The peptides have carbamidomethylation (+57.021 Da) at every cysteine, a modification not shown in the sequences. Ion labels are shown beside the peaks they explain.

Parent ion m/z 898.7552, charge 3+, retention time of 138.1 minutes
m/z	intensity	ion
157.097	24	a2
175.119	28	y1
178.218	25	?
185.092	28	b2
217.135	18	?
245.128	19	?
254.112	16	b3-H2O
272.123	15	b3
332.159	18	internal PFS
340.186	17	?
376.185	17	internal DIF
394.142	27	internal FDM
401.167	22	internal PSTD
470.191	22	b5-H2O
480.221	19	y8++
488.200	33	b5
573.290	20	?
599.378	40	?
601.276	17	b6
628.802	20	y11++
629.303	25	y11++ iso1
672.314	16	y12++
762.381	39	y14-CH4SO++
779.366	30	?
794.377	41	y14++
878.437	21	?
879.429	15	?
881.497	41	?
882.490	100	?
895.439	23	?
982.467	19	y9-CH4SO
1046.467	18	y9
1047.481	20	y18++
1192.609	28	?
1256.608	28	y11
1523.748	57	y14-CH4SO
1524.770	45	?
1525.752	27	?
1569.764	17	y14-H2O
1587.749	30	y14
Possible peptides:
1. SPSTDIFDMIPFSPISHQSSM[Oxidation]PTR: 90%
Mods: oxidation on M21; Formula: C117H180N30O39S2; Theoretical neutral mass: 2693.2465 Da; Precursor mass error: -1.0 ppm; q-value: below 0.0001; Protein match: PTB domain-containing engulfment adapter protein 1 (GULP1, Q9UBP9); Protein positions: 211-234; Species: Homo sapiens; Observed mass: 2693.244 Da; Stretches of unproven order: S1-P2, T4-D5, F7-I10, P11-F12, P14-I15, H17-T23

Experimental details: Organism of origin: Homo sapiens. The sample: material: retinal pigment epithelium, organelle-enriched fraction; clinical group: no AMD (Minnesota Grading System stage 1). Peptides were produced with trypsin as the protease. The experiment used Orbitrap Fusion Lumos as its mass spectrometer.